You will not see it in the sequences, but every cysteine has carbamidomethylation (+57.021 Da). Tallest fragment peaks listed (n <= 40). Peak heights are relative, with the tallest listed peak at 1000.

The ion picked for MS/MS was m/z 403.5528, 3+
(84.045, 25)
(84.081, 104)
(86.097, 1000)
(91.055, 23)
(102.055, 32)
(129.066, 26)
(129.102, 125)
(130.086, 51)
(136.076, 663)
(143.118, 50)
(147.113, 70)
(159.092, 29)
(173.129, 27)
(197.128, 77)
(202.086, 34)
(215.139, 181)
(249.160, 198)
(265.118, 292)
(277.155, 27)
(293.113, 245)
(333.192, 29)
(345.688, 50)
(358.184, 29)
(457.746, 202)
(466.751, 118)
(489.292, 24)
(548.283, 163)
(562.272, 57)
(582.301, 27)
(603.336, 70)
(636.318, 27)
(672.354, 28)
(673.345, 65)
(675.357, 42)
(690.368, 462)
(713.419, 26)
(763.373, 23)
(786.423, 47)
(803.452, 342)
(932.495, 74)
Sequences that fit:
1) IYEISNRWK (0.99)
Modified residues: none
Precursor mass error: +1.3 ppm
Explained intensity: 88%
Backbone bonds with an ion: 8 of 8
Protein match: Exosome complex component 10 (EXOSC10, Q01780)
Position in protein: 717-725
Species: Homo sapiens
Measured neutral mass: 1207.637 Da
Stretches of unproven order: none
Ion assignments:
mz,ion
84.045,Imm-E-H2O
84.081,Imm-K-NH3
86.097,Imm-L/I
102.055,Imm-E
129.102,y1-H2O
130.086,y1-NH3
136.076,Imm-Y
147.113,y1
159.092,Imm-W
249.160,a2
265.118,internal YE-CO
277.155,b2
293.113,internal YE
333.192,y2
345.688,y5²⁺
358.184,internal SNR
457.746,y7-H2O²⁺
466.751,y7²⁺
489.292,y3
548.283,y8²⁺
603.336,y4
672.354,y5-H2O
673.345,y5-NH3
690.368,y5
786.423,y6-NH3
803.452,y6
932.495,y7

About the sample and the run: Species: Homo sapiens. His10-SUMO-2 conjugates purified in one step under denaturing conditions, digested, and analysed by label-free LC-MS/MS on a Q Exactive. The sample: strain: U2OS; treatment: untreated; time: 0 h; extract: His10-SUMO-2 conjugate purification (denaturing). Proteolysis was carried out with trypsin. Fragmentation: HCD.